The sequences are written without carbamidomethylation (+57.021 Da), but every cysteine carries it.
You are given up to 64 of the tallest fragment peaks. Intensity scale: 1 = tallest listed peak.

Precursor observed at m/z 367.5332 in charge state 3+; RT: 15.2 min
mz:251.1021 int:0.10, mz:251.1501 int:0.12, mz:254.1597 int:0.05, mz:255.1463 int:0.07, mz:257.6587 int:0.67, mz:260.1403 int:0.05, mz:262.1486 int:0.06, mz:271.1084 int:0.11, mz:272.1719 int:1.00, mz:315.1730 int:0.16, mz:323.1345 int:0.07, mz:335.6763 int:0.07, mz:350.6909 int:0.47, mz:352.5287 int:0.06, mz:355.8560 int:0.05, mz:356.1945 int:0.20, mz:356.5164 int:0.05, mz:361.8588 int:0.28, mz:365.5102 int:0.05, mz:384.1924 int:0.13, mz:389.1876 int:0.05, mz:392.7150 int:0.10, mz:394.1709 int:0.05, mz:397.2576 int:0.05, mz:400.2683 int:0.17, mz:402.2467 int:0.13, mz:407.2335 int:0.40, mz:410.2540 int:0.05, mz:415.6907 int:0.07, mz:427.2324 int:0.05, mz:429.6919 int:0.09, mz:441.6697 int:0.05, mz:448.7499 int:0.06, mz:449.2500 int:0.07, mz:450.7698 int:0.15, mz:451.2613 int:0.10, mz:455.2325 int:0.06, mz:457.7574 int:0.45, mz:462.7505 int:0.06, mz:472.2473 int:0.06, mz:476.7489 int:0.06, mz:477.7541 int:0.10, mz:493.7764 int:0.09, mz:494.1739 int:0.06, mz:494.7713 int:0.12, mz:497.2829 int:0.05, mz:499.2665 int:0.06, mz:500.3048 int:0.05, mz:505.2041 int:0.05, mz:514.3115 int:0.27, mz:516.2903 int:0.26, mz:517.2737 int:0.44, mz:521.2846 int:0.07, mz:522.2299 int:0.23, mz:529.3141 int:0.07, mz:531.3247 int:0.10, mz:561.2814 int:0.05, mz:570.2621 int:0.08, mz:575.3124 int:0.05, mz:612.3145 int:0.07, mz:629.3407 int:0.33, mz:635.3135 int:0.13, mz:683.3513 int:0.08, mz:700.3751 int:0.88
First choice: WTLADNKPR
Match probability: 0.99
Theoretical neutral mass: 1099.5774 Da
Error: +0.3 ppm
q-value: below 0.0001
Organism: Myxococcus xanthus
Observed mass: 1099.578 Da
Ions assigned: 254.1597 y2-H2O | 255.1463 y2-NH3 | 257.6587 y4²⁺ | 260.1403 a2 | 272.1719 y2 | 315.1730 y5²⁺ | 350.6909 y6²⁺ | 361.8588 precursor-NH3³⁺ | 400.2683 y3 | 407.2335 y7²⁺ | 448.7499 y8-H2O²⁺ | 455.2325 b8-NH3²⁺ | 457.7574 y8²⁺ | 497.2829 y4-NH3 | 514.3115 y4 | 612.3145 y5-NH3 | 629.3407 y5 | 683.3513 y6-NH3 | 700.3751 y6

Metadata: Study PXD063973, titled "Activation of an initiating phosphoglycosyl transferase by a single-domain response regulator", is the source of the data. Species of origin: Myxococcus xanthus DK 1622. Sample details: strain: DK1622 background; material: cells. Enzyme: trypsin. Fragmentation: HCD; instrument: Orbitrap Exploris 480.